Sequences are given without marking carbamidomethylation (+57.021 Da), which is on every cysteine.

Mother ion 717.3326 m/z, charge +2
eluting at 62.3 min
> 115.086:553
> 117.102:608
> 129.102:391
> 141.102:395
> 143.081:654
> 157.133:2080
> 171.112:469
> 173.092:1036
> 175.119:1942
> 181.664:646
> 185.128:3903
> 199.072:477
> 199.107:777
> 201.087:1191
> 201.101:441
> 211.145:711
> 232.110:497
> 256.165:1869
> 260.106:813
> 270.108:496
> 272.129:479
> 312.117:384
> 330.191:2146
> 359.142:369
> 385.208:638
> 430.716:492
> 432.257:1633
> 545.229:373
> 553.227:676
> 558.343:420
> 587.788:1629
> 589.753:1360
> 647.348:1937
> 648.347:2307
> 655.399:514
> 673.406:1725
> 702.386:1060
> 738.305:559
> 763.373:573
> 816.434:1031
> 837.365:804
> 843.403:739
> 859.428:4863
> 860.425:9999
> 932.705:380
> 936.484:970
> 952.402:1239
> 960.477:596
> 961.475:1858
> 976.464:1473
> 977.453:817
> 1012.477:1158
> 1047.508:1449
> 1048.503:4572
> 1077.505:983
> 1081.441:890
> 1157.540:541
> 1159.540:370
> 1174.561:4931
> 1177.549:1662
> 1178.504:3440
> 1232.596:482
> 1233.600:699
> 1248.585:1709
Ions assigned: y11 (1174.561) | y1 (175.119) | y11++ (587.788) | y9 (976.464) | y7 (702.386) | y8 (816.434) | y10 (1077.505) | b2 (260.106) | y11-NH3 (1157.540) | a2 (232.110) | y5 (558.343)
Ranking:
1) VCPTCNGSGVINR - 99%
Modified residues: only the fixed ones | Intensity explained: 18% | Bonds covered: 7 of 12 | Protein's organism: Mycobacterium tuberculosis
Apparently also in the isolation window: LAAESTPDTNGISR (2+, m/z 716.36): b2 (185.128) | b3 (256.165) | b4 (385.208) | y4 (432.257) | y6 (647.348) | y8 (859.428) | y9 (960.477) | y10 (1047.508)

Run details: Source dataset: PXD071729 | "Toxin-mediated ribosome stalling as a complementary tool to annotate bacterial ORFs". The sample was taken from Mycobacterium tuberculosis H37Rv. Protease: trypsin. The peptides were measured on Orbitrap Eclipse.